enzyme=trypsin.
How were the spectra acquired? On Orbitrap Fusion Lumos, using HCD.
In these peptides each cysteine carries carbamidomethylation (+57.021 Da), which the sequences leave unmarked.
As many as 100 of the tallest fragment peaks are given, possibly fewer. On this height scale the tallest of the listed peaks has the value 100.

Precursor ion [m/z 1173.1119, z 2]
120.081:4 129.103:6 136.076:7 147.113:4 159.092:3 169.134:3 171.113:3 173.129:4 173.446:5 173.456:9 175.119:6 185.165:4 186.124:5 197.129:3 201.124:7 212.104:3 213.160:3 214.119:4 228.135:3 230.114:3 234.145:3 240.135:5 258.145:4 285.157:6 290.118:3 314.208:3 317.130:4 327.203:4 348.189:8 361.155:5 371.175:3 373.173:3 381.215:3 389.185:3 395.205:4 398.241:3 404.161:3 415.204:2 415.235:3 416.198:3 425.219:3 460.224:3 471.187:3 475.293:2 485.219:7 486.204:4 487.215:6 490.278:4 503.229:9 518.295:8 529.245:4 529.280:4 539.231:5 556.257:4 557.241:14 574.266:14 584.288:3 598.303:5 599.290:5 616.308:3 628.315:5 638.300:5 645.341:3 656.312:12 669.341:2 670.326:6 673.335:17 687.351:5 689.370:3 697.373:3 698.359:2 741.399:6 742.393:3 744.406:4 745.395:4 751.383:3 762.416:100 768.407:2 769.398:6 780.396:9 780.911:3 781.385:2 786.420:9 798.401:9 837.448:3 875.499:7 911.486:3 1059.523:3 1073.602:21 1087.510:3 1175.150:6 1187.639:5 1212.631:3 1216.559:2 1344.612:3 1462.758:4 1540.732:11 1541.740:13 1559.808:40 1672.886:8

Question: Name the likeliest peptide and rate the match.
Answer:
1. VASMANVLPSSTNPTLPFGINSK [0.99]

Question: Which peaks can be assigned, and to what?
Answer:
| m/z | ion |
|---|---|
| 120.081 | F immonium |
| 129.103 | y(1)-H2O |
| 147.113 | y(1) |
| 171.113 | b(2) |
| 185.165 | int(VL-CO) |
| 186.124 | int(NV-CO) |
| 212.104 | int(NP) |
| 213.160 | int(VL) |
| 214.119 | int(NV) |
| 228.135 | int(IN) |
| 234.145 | y(2) |
| 240.135 | b(3)-H2O |
| 258.145 | b(3) |
| 285.157 | int(ANV) |
| 290.118 | int(ASM) |
| 317.130 | int(MAN) |
| 327.203 | int(NVL) |
| 348.189 | y(3) |
| 361.155 | int(ASMA) |
| 371.175 | b(4)-H2O |
| 373.173 | int(PSST) |
| 389.185 | b(4) |
| 398.241 | int(ANVL) |
| 404.161 | int(SMAN) |
| 415.235 | int(LPFG) |
| 416.198 | int(MANV) |
| 460.224 | b(5) |
| 487.215 | int(PSSTN) |
| 518.295 | y(5) |
| 529.280 | int(PFGIN) |
| 556.257 | b(6)-H2O |
| 557.241 | b(6)-NH3 |
| 574.266 | b(6) |
| 616.308 | int(PFGINS) |
| 645.341 | a(7) |
| 656.312 | b(7)-NH3 |
| 673.335 | b(7) |
| 744.406 | y(7)-H2O |
| 745.395 | y(7)-NH3 |
| 762.416 | y(7) |
| 768.407 | b(8)-H2O |
| 769.398 | b(8)-NH3 |
| 786.420 | b(8) |
| 875.499 | y(8) |
| 1073.602 | y(10) |
| 1187.639 | y(11) |
| 1462.758 | y(14) |
| 1559.808 | y(15) |
| 1672.886 | y(16) |

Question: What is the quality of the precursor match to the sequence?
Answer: The m/z should be 1173.1121 in theory, so the error is -0.2 ppm.

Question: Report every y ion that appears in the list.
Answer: y1, y2, y3, y5, y7, y8, y10, y11, y14, y15 and y16.

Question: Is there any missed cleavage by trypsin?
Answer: Count: 0.

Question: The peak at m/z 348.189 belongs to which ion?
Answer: The ion y(3) gives the peak at m/z 348.189; it corresponds to the last 3 residues (NSK), charge 1+.